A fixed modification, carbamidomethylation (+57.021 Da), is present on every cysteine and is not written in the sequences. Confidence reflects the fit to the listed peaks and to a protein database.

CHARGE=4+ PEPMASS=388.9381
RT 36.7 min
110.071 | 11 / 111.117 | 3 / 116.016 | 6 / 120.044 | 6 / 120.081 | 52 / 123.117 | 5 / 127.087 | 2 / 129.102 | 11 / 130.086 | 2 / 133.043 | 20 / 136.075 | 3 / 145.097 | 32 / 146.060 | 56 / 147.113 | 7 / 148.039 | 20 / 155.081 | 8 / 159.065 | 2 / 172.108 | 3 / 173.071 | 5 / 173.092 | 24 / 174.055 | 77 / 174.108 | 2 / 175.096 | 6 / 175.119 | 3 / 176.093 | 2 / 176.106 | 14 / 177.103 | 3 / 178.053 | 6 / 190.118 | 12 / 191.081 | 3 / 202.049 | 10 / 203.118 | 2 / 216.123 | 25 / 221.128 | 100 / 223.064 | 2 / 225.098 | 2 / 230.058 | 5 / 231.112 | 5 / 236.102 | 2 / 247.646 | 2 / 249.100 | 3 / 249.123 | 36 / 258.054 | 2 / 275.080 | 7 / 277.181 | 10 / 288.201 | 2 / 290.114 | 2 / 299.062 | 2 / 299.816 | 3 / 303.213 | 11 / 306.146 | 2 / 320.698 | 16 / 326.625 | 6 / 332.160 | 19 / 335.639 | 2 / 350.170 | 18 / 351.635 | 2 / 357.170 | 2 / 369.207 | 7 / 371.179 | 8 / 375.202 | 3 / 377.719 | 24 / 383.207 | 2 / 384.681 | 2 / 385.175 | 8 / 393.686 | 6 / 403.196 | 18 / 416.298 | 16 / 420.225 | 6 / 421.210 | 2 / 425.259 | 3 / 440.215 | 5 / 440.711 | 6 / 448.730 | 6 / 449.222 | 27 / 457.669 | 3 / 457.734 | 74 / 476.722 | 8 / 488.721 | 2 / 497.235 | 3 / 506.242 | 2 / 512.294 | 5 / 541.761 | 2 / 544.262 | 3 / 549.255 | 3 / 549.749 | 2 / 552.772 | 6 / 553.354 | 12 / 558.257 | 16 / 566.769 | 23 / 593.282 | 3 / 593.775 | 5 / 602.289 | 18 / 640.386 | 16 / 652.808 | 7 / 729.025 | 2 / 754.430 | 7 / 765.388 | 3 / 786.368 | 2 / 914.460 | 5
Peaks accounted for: 221.13: a2 | 457.73: y7++ | 120.08: immonium F | 249.12: b2 | 145.10: internal-TA-CO | 449.22: y7-NH3++ | 173.09: internal-TA | 377.72: y6++ | 566.77: y8++ | 133.04: immonium C(cam) | 332.16: b3-H2O | 350.17: b3 | 602.29: y9++ | 403.20: b4-H2O | 640.39: y5 | 320.70: y5++ | 416.30: y3 | 558.26: y8-NH3++ | 553.35: y4 | 303.21: y2 | 129.10: y1-H2O | 110.07: immonium H | 277.18: y4++ | 155.08: internal-TA-H2O | 754.43: y6 | 147.11: y1 | 275.08: internal-CN | 652.81: y10++ | 369.21: y6-NH3++ | 448.73: y7-H2O++ | 593.78: y9-NH3++ | 914.46: y7 | 231.11: b2-H2O | 593.28: y9-H2O++ | 225.10: internal-SH | 421.21: b4 | 130.09: y1-NH3 | 384.68: precursor-NH3++++ | 290.11: internal-AW(diox)
Best candidate: TFTAW(diox)CNSHLRK 90%
Modified residues: dioxidation on W5 | Monoisotopic mass: 1551.7252 Da | Cleavages seen: 10 of 11 | Neutral mass: 1551.723 Da

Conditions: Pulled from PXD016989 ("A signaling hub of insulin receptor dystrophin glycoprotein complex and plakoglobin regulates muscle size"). Sample from Mus musculus. The sample: extract: anion exchange (Resource Q) protein complex fraction, SDS-PAGE lane in-gel digest. Proteolysis was carried out with trypsin. The instrument in this experiment was Q Exactive; ions were fragmented by HCD.